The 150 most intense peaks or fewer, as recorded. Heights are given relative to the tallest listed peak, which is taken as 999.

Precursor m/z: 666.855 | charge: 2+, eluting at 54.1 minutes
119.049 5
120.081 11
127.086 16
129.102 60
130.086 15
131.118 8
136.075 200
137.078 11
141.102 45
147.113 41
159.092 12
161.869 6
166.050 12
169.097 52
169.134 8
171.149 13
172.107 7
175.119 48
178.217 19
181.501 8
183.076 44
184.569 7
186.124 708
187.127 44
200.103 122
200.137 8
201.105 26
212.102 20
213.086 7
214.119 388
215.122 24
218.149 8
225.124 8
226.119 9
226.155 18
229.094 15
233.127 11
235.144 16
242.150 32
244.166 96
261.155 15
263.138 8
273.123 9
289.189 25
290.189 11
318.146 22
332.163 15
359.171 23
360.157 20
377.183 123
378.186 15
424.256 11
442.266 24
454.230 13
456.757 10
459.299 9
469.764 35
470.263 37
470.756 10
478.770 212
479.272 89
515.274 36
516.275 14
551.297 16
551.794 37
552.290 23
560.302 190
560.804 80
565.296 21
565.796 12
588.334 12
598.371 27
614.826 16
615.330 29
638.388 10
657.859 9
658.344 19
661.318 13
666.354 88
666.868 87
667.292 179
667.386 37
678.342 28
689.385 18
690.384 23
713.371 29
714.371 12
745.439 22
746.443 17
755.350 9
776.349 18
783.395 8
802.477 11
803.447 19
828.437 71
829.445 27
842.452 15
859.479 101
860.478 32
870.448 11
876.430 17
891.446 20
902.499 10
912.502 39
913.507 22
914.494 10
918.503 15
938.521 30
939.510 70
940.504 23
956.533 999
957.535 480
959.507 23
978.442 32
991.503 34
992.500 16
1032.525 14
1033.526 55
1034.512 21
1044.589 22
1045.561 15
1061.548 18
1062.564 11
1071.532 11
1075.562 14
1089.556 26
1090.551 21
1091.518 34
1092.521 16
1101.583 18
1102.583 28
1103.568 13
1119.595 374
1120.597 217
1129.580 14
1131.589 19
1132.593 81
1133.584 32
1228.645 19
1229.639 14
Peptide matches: {"NVYPNFRPTPK": "very high, 99%"}
PTMs: none; Monoisotopic mass: 1331.6986 Da; Matched intensity: 70%; Cleavages seen: 8 of 10; Order not shown by the fragments: N1-V2, P8-T9
Explained peaks: [(120.081, "Imm-F"), (129.102, "y1-H2O"), (130.086, "y1-NH3"), (136.075, "Imm-Y"), (137.078, "Imm-Y+i"), (147.113, "y1"), (186.124, "a2"), (187.127, "a2+i"), (212.102, "PN internal"), (214.119, "b2"), (215.122, "b2+i"), (226.155, "y2-H2O"), (235.144, "VY-CO internal"), (244.166, "y2"), (263.138, "VY internal"), (359.171, "b3-H2O"), (360.157, "b3-NH3"), (377.183, "b3"), (378.186, "b3+i"), (424.256, "y4-H2O"), (442.266, "y4"), (469.764, "y8-H2O²⁺"), (470.263, "y8-H2O²⁺+i"), (478.770, "y8²⁺"), (479.272, "y8²⁺+i"), (515.274, "PNFR internal"), (516.275, "PNFR internal+i"), (551.297, "y9-H2O²⁺"), (560.302, "y9²⁺"), (560.804, "y9²⁺+i"), (598.371, "y5"), (658.344, "precursor-NH3²⁺"), (713.371, "PNFRPT internal"), (714.371, "PNFRPT internal+i"), (745.439, "y6"), (746.443, "y6+i"), (842.452, "y7-NH3"), (859.479, "y7"), (860.478, "y7+i"), (891.446, "b7"), (938.521, "y8-H2O"), (939.510, "y8-NH3"), (956.533, "y8"), (957.535, "y8+i"), (1061.548, "a9"), (1071.532, "b9-H2O"), (1089.556, "b9"), (1090.551, "b9+i"), (1101.583, "y9-H2O"), (1119.595, "y9"), (1120.597, "y9+i")]

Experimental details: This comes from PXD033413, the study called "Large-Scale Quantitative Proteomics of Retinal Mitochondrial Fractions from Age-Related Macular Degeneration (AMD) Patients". Sampled organism(s): Homo sapiens. The sample: material: retinal pigment epithelium, organelle-enriched fraction; clinical group: early AMD (Minnesota Grading System stage 2). The sample was digested using trypsin. Instrument used: Orbitrap Fusion Lumos.